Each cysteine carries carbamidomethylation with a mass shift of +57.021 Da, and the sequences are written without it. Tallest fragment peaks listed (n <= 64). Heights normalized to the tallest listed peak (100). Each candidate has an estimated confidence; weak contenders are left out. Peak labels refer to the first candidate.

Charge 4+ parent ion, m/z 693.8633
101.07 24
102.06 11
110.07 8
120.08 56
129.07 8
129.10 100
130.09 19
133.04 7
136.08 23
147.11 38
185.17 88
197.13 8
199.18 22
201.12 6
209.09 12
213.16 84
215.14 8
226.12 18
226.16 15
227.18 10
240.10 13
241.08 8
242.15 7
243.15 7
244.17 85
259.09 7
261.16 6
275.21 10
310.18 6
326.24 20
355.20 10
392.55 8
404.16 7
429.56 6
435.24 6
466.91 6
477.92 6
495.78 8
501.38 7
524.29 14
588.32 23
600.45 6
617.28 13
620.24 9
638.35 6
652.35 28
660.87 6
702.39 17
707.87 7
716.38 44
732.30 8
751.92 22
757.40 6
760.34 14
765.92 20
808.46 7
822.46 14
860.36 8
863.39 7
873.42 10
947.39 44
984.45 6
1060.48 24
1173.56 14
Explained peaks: 147.11 y1, 244.17 y2, 760.34 y6, 873.42 y7, 495.78 b8^2+, 524.29 b9^2+, 588.32 b10^2+, 392.55 b10^3+, 652.35 b11^2+, 435.24 b11^3+, 716.38 b12^2+, 477.92 b12^3+, 765.92 b13^2+, 822.46 b14^2+, 129.10 y1-H2O, 130.09 y1-NH3, 226.16 y2-H2O, 355.20 y3-H2O, 984.45 y8-NH3, 707.87 b12-NH3^2+, 757.40 b13-NH3^2+, 101.07 a1, 102.06 E immonium, 110.07 H immonium
Peptide candidates:
1. QRHERLVAGQQQVLQQLEEEEPK - 0.99
Modifications: none
Precursor mass error: -2.7 ppm
Share of listed intensity explained: 45%
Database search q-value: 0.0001
Taxon: Mus musculus
Observed mass: 2771.424 Da
Stretches of unproven order: Q1-A8

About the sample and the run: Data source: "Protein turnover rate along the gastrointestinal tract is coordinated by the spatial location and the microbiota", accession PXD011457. Sample organism: Mus musculus. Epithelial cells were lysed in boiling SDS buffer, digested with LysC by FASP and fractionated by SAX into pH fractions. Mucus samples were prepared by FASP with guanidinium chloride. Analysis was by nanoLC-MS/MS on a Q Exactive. The sample: fraction: SAX fraction pH 3. Acquired with HCD fragmentation.